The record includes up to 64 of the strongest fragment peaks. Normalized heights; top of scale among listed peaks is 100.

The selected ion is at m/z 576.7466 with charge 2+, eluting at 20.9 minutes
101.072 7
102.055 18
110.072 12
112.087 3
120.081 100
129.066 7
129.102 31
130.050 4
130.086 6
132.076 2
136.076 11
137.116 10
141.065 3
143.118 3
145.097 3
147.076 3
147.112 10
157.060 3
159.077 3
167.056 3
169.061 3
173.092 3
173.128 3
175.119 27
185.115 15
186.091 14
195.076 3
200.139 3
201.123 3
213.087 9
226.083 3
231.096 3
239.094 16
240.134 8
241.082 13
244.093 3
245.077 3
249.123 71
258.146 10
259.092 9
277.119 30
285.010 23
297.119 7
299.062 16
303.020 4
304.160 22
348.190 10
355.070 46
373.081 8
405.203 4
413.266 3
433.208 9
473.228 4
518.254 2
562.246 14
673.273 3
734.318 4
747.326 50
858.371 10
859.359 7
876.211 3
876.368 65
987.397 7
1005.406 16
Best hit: FQ(+0.98)EGQEEER
Confidence: 0.99
Could also be: none
Modified residues: deamidation on Q2
Monoisotopic mass: 1151.4731 Da
Backbone bonds with an ion: 7 of 8
Source protein: Coagulation factor XIII A chain (F13A1, P00488)
Protein positions: 484-492
Taxon: Homo sapiens
Peak labels: imm Q at 101.07, imm E at 102.06, imm R-NH3 at 112.09, imm F at 120.08, y1 at 175.12, Q(+0.98)E-CO internal at 231.10, Q(+0.98)E-H2O internal at 241.08, a2 at 249.12, Q(+0.98)E internal at 259.09, b2 at 277.12, y2 at 304.16, y3 at 433.21, y4 at 562.25, y5-NH3 at 673.27, y6 at 747.33, y7 at 876.37, y8-H2O at 987.40, y8 at 1005.41

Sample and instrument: Material from Homo sapiens was analysed. Sample details: material: breast tumour tissue (FFPE) spiked with super-SILAC mix. Protease used: trypsin. The method of fragmentation was HCD.